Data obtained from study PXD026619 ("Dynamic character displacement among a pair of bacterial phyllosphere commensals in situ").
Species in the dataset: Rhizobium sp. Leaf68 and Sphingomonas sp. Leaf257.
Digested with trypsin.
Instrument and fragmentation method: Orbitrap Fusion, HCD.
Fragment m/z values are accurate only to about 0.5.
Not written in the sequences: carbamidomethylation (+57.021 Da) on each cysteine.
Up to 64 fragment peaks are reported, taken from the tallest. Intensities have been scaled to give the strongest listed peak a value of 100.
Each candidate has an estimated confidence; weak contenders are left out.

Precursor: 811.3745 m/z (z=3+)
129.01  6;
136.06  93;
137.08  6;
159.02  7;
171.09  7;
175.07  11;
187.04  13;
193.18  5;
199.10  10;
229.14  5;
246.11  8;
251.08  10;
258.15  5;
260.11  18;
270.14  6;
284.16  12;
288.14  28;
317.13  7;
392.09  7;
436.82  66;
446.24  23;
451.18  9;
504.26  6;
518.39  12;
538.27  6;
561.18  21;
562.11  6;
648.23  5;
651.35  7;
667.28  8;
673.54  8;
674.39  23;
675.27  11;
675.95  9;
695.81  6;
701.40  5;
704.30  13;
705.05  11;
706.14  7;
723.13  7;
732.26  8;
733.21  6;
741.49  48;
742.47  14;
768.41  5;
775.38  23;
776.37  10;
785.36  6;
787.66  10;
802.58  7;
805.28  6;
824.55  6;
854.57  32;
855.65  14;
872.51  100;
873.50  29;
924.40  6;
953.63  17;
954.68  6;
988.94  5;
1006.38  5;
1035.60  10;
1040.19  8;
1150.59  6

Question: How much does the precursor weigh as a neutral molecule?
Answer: 2431.102 Da, from (m/z − 1.00728) × 3.

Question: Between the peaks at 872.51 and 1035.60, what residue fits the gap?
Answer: A gap of 163.09 fits tyrosine (Y), residue mass 163.06.

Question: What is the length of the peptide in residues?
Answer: It has 21 residues.

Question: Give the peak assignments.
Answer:
175.07,y1
246.11,y2
317.13,y3
446.24,y4
561.18,y5
674.39,y6
775.38,y7
872.51,y8
436.82,y8^2
1035.60,y9
518.39,y9^2
1150.59,y10
288.14,b2
451.18,b3
538.27,b4
1006.38,b9
229.14,y2-17
705.05,y12-18^2
270.14,b2-18
648.23,b5-18
260.11,a2
136.06,immonium Y
562.11,y5 isotope
675.27,y6 isotope
776.37,y7 isotope
873.50,y8 isotope

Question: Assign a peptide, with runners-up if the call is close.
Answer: TWYSQGPEGYIDYPTLDEAAR [0.99]

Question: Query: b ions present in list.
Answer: b2, b3, b4 and b9.

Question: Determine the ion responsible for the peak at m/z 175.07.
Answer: The ion y1 gives the peak at m/z 175.07; it corresponds to the last residue (R), charge 1+.